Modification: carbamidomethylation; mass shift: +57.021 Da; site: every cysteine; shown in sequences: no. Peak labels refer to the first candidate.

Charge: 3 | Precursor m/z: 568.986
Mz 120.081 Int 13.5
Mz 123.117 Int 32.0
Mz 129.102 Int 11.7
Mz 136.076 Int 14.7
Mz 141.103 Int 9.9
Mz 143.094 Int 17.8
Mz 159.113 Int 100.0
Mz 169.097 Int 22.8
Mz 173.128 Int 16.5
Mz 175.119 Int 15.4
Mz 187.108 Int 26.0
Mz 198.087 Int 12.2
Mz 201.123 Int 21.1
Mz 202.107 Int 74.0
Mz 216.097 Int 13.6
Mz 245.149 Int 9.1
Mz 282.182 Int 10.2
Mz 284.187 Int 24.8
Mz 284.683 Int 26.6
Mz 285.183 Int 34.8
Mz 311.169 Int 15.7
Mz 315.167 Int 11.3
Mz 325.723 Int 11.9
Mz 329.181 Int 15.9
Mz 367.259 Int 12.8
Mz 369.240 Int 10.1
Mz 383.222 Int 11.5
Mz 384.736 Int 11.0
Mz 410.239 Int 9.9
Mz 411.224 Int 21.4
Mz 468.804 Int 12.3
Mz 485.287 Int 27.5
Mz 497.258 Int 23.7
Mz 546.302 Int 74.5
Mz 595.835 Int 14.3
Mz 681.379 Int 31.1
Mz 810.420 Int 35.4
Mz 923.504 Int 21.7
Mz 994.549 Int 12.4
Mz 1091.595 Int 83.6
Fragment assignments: 175.12: y1 +R, 497.26: y4 +NAH, 681.38: y6 +IA, 810.42: y7 +E, 923.50: y8 +L, 994.55: y9 +A, 1091.60: y10 +P, 546.30: y10++, 595.84: y11++ +V, 187.11: b2 +SV, 315.17: b3 +Q, 169.10: b2-H2O, 159.11: a2, 173.13: internal SI-CO, 198.09: internal QS-H2O, 201.12: internal SI, 216.10: internal QS, 282.18: internal PAL, 311.17: internal QSI-H2O, 329.18: internal QSI, 411.22: internal PALE
Best match: SVQSIVPALEIANAHR
Conf.: 0.99
Also possible: none in contention
Modified residues: none
Theoretical neutral mass: 1703.9319 Da
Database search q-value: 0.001
Species: Mus musculus
Precursor neutral mass: 1703.936 Da
Specificity: one end was not made by the enzyme
Stretches of unproven order: S1-V2, S4-I5, I11-A12, N13-H15

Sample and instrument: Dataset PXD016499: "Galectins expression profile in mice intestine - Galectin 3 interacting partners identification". Biological source: Mus musculus. Sample conditions: strain: C57BL/6; material: jejunum enterocytes. Proteolytic enzyme: trypsin. Ions fragmented via HCD.